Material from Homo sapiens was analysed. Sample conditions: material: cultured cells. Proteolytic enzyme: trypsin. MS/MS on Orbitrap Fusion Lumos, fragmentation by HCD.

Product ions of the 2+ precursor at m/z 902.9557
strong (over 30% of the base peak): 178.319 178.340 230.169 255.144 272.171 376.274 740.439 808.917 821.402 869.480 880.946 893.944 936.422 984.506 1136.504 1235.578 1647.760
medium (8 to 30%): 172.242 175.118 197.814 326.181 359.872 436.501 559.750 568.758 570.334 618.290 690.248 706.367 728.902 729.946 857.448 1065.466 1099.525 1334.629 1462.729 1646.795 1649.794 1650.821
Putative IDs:
1. TSC(+57.02)K(+229.16)DDEAVVQAPR (99%)
PTMs: carbamidomethylation on C3 and a TMT 6/10/11-plex tag on K4 | Chemical formula: C71[13C]4H126N21[15N]O27S | Monoisotopic mass: 1803.8988 Da | Explained intensity: 66% | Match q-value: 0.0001 | Protein match: Nuclear pore complex protein Nup214 (NUP214, P35658) | Organism: Homo sapiens | Stretches of unproven order: T1-S2, Q11-A12
Ions assigned:
175.118: y1
230.169: intact tag
255.144: y2-NH3
272.171: y2
326.181: y3-NH3
559.750: b8-H2O²⁺
568.758: b8²⁺
570.334: y5
618.290: b9²⁺
706.367: b4
728.902: y11²⁺
740.439: y7
808.917: y12²⁺
821.402: b5
869.480: y8
893.944: parent-H2O²⁺
936.422: b6
984.506: y9
1065.466: b7
1099.525: y10
1136.504: b8
1235.578: b9
1334.629: b10